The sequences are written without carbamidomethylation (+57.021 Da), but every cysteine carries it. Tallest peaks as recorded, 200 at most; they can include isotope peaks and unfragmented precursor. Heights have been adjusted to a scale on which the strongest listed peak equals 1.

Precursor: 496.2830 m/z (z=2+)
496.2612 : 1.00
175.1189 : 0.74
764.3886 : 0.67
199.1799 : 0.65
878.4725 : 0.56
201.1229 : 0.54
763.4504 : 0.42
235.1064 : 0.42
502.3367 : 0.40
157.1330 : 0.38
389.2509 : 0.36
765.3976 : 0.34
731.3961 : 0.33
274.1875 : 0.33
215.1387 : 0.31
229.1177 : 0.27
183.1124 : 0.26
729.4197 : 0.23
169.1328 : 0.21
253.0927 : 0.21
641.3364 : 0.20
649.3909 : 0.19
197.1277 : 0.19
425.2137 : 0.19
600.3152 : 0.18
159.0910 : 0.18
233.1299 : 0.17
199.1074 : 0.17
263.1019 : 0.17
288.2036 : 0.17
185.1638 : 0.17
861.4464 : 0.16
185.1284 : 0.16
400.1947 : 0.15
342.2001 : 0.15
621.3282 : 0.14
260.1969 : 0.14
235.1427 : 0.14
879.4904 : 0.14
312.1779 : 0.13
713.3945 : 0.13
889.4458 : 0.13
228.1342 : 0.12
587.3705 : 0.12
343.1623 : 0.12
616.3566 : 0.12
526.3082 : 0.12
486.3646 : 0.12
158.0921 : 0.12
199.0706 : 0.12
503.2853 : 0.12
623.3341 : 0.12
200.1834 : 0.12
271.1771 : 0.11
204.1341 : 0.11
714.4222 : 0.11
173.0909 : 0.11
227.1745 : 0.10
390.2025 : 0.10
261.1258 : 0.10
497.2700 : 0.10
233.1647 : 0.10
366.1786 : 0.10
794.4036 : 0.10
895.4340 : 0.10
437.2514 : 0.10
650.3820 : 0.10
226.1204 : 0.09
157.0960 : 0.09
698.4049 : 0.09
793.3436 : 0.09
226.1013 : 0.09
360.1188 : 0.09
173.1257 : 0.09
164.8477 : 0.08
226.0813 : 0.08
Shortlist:
1. LDNFITLR | near certain
Chemical formula: C45H74N12O13; Monoisotopic mass: 990.5498 Da; Precursor mass error: +1.6 ppm; Share of listed intensity explained: 25%; Precursor neutral mass: 990.551 Da; Stretches of unproven order: none
Ions assigned:
158.0921 → y1-NH3+
175.1189 → y1+
201.1229 → a2+
229.1177 → b2+
271.1771 → y2-NH3+
288.2036 → y2+
343.1623 → b3+
389.2509 → y3+
502.3367 → y4+
763.4504 → y6+
861.4464 → y7-NH3+
878.4725 → y7+

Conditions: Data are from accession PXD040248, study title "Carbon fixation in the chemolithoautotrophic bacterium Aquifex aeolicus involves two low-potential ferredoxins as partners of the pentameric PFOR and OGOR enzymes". Species sampled: Aquifex aeolicus. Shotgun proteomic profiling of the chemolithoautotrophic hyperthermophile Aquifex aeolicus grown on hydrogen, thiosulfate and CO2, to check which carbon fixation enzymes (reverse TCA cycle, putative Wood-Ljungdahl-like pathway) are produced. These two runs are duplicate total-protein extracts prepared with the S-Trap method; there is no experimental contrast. Conditions of this sample: strain: VF5; material: cells; medium: SME mineral medium with thiosulfate under H2/CO2; time: late exponential phase; extract: total protein extract (5% SDS), S-Trap digestion. enzyme=trypsin. Mass spectrometer Q Exactive, fragmentation HCD.